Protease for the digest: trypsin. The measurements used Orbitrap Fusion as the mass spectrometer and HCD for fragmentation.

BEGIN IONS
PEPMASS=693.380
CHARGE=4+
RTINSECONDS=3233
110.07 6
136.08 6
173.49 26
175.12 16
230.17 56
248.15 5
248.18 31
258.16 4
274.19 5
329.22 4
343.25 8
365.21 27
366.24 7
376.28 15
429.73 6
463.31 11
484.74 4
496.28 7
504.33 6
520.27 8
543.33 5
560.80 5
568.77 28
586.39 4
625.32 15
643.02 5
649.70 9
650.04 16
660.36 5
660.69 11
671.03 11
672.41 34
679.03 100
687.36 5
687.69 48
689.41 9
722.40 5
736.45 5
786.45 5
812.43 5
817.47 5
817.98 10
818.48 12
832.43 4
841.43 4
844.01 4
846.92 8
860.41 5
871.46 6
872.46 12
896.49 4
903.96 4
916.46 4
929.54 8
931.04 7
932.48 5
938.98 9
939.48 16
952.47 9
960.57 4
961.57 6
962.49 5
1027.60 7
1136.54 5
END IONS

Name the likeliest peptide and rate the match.
[TMT6plex]-ERVDEYDYSK[TMT6plex]PIQGQQK[TMT6plex], probability 99%

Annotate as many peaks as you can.
y1: 376.28
y2: 504.33
y4: 689.41
y5: 817.47
y7: 1027.60
y9^2: 736.45
y10^2: 817.98
b2^2: 258.16
b4^2: 365.21
b5^2: 429.73
b7: 1136.54
b7^2: 568.77
b10^2: 872.46
b5-NH3: 841.43
a3: 586.39
Imm-Y: 136.08
tag ion: 230.17
y10^2 M+1: 818.48

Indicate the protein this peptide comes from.
Succinate dehydrogenase [ubiquinone] flavoprotein subunit, mitochondrial (SDHA, Q0QF01), residues 599 to 615 (other genes whose proteins hold it: 4).